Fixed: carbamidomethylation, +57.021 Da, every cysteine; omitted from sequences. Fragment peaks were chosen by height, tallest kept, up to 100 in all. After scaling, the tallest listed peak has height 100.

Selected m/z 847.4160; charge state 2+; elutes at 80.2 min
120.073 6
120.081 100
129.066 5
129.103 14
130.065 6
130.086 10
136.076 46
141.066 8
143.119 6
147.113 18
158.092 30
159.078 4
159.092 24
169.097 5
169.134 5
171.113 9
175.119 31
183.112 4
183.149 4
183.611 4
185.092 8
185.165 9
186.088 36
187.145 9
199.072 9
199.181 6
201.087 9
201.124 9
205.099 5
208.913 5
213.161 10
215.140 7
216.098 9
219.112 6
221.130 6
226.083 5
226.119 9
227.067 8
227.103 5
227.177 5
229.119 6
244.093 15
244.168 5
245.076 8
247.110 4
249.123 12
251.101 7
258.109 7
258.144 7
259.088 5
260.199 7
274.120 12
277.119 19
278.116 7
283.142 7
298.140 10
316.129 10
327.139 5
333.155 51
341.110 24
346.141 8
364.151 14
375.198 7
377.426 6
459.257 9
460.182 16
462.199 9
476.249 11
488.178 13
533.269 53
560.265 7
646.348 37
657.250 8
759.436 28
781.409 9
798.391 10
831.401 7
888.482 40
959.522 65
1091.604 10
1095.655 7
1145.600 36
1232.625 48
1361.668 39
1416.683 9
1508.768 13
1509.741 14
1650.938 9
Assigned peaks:
F immonium: 120.081
y9+: 959.522
y5+: 533.269
b3+: 333.155
y11+: 1232.625
y8+: 888.482
y12+: 1361.668
y6+: 646.348
y10+: 1145.600
b2+: 186.088
y1+: 175.119
a2+: 158.092
y7+: 759.436
W immonium: 159.092
internal-FE: 277.119
internal-FES: 364.151
internal-FE-CO: 249.123
internal-SW: 274.120
y4+: 476.249
b3-NH3+: 316.129
internal-LG: 171.113
b4+: 462.199
internal-AE: 201.087
internal-GT-H2O: 141.066
internal-FES-H2O: 346.141
y3+: 375.198
internal-LL-CO: 199.181
internal-AF: 219.112
internal-LG-CO: 143.119
internal-LL: 227.177
internal-GT: 159.078
Assignment: NAFESWAELLGTAER
Assignment confidence: 99%
PTMs: none; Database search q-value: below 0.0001

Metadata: Protein digestion was performed with trypsin. The technique used to fragment the peptides was HCD.